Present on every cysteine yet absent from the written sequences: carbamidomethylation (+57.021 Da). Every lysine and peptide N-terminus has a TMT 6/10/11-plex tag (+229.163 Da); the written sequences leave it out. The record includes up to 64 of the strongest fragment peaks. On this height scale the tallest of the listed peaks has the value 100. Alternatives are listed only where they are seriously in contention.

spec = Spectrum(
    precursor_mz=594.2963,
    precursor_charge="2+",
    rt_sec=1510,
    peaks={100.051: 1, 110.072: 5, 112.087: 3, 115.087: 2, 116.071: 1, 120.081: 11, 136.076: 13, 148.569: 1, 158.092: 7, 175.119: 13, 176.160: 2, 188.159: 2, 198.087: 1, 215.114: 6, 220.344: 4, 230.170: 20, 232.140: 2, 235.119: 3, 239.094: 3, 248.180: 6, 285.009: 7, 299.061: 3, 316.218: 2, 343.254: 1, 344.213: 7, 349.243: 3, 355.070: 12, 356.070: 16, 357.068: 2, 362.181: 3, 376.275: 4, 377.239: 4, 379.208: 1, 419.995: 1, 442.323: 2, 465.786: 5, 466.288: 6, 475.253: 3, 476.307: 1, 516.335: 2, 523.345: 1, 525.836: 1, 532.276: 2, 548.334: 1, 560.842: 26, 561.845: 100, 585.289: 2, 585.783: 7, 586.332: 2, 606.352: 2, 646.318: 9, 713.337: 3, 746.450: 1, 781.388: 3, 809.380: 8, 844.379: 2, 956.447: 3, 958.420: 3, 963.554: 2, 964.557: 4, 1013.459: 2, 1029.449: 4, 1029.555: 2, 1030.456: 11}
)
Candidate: NMGNYFGR [almost certain, 99%]
Modified residues: only the fixed ones
Calculated mass: 1186.5756 Da
Precursor error: +2.0 ppm
Explained intensity: 32%
Source protein: BMP family ABC transporter substrate-binding protein (DQK91_01575, A0A6P1ZQ49)
Protein positions: 124-131
Species: Oceanidesulfovibrio marinus
Order not shown by the fragments: none
Fragment matches:
175.119,y1
232.140,y2
379.208,y3
713.337,y6
844.379,y7
344.213,b1
475.253,b2
532.276,b3
646.318,b4
809.380,b5
956.447,b6
158.092,y1-NH3
215.114,y2-NH3
362.181,y3-NH3
316.218,a1
781.388,a5
585.289,prec-H2O++
585.783,prec-NH3++
112.087,R-NH3 immonium
120.081,F immonium
136.076,Y immonium
230.170,whole tag

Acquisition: The origin of the sample is Oceanidesulfovibrio marinus. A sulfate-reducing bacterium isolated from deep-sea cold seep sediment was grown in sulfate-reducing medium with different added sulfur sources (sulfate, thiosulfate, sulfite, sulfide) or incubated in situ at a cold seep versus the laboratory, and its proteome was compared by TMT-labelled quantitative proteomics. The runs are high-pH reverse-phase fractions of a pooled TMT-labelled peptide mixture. Conditions of this sample: run type: fraction series; strain: CS1; material: cells. Protein digestion was performed with trypsin. Fragmentation by HCD; spectra measured on Q Exactive Plus.